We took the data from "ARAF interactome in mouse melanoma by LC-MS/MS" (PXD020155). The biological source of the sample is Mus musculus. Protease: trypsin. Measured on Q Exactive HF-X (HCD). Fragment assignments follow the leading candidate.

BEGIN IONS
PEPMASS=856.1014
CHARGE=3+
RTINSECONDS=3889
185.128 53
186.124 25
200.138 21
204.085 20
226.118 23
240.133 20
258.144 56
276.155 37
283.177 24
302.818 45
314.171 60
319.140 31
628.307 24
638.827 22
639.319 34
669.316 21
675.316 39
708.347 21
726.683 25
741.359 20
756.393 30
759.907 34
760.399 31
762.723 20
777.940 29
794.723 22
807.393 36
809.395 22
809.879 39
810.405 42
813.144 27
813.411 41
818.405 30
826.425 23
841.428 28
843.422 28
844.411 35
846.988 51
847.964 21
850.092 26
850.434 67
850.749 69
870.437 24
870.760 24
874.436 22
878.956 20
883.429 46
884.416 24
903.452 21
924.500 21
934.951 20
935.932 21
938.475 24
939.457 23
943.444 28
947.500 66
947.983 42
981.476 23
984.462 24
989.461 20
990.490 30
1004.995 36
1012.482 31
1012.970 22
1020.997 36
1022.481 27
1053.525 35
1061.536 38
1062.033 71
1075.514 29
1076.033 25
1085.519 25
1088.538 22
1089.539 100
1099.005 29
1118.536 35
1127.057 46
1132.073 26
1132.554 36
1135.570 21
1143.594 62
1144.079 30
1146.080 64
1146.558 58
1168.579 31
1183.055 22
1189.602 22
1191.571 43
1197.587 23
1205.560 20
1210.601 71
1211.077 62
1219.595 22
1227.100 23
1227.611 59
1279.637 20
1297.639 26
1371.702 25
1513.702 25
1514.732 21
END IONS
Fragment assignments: {"276.155": "y2 +EK", "1168.579": "y9", "1297.639": "y10 +E", "947.500": "y15++", "1004.995": "y16++ +D", "1061.536": "y17++ +L", "1127.057": "y18++ +M", "1191.571": "y19++ +E", "794.723": "y19+++", "1227.100": "y20++ +A", "818.405": "y20+++", "185.128": "b2 +LA", "314.171": "b3 +E", "1085.519": "b9", "1513.702": "b13", "1020.997": "b17++", "1089.539": "b18++ +H", "1146.080": "b19++ +I", "1210.601": "b20++ +E", "258.144": "y2-H2O", "1279.637": "y10-H2O", "874.436": "y14-H2O++", "938.475": "y15-H2O++", "1118.536": "y18-NH3++", "1183.055": "y19-NH3++", "939.457": "b8-H2O", "947.983": "b16-NH3++", "1012.482": "b17-NH3++", "850.092": "precursor-H2O+++", "850.434": "precursor-NH3+++", "1062.033": "y17++ iso1", "1227.611": "y20++ iso1"}
Proposed peptides:
* LAEMLDQRQAIEDELREHIEK: high
Modifications: none
Formula: C108H180N32O38S
Monoisotopic mass: 2565.2857 Da
Mass error: -1.3 ppm
Matched intensity: 40%
Bonds covered: 14 of 20
Protein: E3 ubiquitin-protein ligase BRE1A (Rnf20, Q5DTM8)
Location: 58-78